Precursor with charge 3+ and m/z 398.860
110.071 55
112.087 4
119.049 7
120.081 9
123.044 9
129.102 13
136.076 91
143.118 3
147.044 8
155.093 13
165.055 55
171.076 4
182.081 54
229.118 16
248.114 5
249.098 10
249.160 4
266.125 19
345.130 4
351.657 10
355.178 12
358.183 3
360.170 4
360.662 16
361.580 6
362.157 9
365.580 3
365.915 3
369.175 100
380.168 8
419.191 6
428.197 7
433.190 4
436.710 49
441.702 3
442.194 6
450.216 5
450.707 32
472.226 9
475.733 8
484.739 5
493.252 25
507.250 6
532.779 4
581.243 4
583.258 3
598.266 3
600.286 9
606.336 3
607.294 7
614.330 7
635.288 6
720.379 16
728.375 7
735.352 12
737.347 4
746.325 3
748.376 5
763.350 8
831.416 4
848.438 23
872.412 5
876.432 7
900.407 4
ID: HQNSNRYLY - secure, 99%
Elemental formula: C52H75N17O16
Explained intensity: 54%
Bonds covered: 7 of 8
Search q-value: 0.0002
Precursor neutral mass: 1193.558 Da
What each peak is:
110.071 55 imm H
112.087 4 imm R-NH3
119.049 7 n/a
120.081 9 n/a
123.044 9 n/a
129.102 13 n/a
136.076 91 imm Y
143.118 3 n/a
147.044 8 n/a
155.093 13 n/a
165.055 55 n/a
171.076 4 n/a
182.081 54 y1
229.118 16 n/a
248.114 5 b2-H2O
249.098 10 b2-NH3
249.160 4 n/a
266.125 19 b2
345.130 4 n/a
351.657 10 n/a
355.178 12 n/a
358.183 3 internal SNR
360.170 4 b6-H2O++
360.662 16 b6-NH3++
361.580 6 n/a
362.157 9 b3-H2O
365.580 3 n/a
365.915 3 n/a
369.175 100 b6++
380.168 8 b3
419.191 6 n/a
428.197 7 n/a
433.190 4 n/a
436.710 49 n/a
441.702 3 b7-H2O++
442.194 6 b7-NH3++
450.216 5 n/a
450.707 32 b7++
472.226 9 internal NSNR
475.733 8 n/a
484.739 5 n/a
493.252 25 n/a
507.250 6 b8++
532.779 4 n/a
581.243 4 b5
583.258 3 n/a
598.266 3 n/a
600.286 9 n/a
606.336 3 n/a
607.294 7 n/a
614.330 7 y4
635.288 6 n/a
720.379 16 n/a
728.375 7 y5
735.352 12 n/a
737.347 4 b6
746.325 3 n/a
748.376 5 n/a
763.350 8 n/a
831.416 4 n/a
848.438 23 n/a
872.412 5 a7
876.432 7 n/a
900.407 4 b7

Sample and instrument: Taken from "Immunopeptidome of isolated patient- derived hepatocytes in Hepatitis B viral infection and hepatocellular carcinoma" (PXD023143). The material is from Homo sapiens. Conditions of this sample: extract: HLA-I bound peptides (immunoprecipitation). Protease digestion: not performed. Instrument: Orbitrap Fusion Lumos (fragmentation by HCD).